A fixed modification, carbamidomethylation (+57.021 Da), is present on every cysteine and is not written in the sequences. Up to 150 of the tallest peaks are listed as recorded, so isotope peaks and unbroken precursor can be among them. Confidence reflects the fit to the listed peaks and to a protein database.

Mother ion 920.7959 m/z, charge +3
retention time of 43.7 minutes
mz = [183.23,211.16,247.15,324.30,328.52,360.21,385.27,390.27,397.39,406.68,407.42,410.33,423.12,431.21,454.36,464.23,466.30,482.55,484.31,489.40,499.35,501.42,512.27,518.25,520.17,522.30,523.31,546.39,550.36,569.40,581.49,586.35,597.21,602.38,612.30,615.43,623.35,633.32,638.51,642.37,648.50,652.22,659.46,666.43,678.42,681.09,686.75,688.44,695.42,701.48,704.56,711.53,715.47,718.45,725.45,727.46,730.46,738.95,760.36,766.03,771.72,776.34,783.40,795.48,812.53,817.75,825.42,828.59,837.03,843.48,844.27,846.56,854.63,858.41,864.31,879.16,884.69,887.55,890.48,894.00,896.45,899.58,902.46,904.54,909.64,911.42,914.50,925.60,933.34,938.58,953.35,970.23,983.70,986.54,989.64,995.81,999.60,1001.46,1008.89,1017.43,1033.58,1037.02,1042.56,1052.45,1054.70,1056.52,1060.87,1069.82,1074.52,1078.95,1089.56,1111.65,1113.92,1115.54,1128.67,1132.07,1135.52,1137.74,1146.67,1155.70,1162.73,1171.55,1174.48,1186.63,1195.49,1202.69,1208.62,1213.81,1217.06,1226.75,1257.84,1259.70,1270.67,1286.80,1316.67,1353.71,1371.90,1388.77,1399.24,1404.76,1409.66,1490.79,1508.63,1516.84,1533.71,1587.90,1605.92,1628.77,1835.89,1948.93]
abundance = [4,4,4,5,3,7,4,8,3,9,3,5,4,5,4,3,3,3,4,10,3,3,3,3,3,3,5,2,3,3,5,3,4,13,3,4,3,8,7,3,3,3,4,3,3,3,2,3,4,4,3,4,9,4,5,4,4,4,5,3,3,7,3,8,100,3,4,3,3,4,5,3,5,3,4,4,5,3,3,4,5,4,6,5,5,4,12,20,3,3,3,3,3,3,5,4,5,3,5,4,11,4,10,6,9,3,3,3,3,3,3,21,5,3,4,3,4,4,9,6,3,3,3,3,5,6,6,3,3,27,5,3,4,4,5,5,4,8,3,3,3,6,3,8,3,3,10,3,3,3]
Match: MDLASDPLAQLDTYDGELPLLVTNR, very high
Formula: C120H194N30O42S; Calculated mass: 2759.3688 Da; Precursor mass error: -1.0 ppm; Intensity explained: 42%; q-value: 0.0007; Measured neutral mass: 2759.366 Da
Fragment matches: 812.53 y7 | 1226.75 y11 | 1111.65 y10 | 925.60 y8 | 602.38 y5 | 914.50 b9 | 489.40 y4 | 1605.92 y14 | 1042.56 b10 | 406.68 y7++ | 715.47 y6 | 1054.70 y9 | 390.27 y3 | 633.32 b6 | 360.21 b3 | 1155.70 b11 | 1490.79 y13 | 1353.71 b13-H2O | 1257.84 y23++ | 431.21 b4 | 896.45 b9-H2O | 247.15 b2 | 695.42 y12++ | 1270.67 b12 | 843.48 b8 | 730.46 b7 | 1835.89 b17 | 1948.93 b18 | 518.25 b5

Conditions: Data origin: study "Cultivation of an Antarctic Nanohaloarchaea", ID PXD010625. Recorded for this sample: run type: fraction series; organism: Candidatus Nanohaloarchaeum antarcticus with Halorubrum lacusprofundi (enrichment co-culture); material: cells (whole cell protein extract); extract: SDS-PAGE gel slice, in-gel trypsin digest; fraction: gel slice below 52 kDa. Digestion protease: trypsin. What were the spectra measured on? Orbitrap Fusion Lumos. Expect fragment mass errors of up to 0.5 m/z.